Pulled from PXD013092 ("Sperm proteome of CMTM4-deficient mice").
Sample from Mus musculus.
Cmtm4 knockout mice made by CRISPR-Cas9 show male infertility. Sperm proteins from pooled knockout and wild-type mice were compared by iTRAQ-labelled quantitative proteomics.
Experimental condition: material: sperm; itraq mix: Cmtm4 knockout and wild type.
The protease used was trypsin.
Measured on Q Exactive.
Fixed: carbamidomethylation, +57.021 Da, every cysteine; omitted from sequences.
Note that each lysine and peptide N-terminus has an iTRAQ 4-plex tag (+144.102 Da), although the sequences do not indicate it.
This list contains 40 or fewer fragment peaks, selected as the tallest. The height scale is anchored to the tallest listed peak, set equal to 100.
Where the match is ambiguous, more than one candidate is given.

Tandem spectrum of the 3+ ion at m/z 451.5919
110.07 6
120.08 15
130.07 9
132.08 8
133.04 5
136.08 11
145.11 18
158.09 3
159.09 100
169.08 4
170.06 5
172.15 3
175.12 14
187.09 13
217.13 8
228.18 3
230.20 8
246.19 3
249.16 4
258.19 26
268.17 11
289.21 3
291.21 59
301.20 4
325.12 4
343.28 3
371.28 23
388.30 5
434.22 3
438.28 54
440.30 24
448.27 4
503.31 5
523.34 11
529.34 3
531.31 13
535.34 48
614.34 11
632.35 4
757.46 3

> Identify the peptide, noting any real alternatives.
LICTWPFK
Certainty: 0.99
Close rivals: -

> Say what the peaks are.
imm F at 120.08, imm C(cam) at 133.04, cleaved tag at 145.11, imm W at 159.09, a1 at 230.20, b1 at 258.19, y3²⁺ at 268.17, y1 at 291.21, a2 at 343.28, b2 at 371.28, y2 at 438.28, a3 at 503.31, b3 at 531.31, y3 at 535.34, b4-H2O at 614.34, b4 at 632.35

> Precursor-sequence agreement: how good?
The computed m/z is 451.5928; the error is therefore -2.0 ppm.

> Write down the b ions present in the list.
b1, b2, b3 and b4.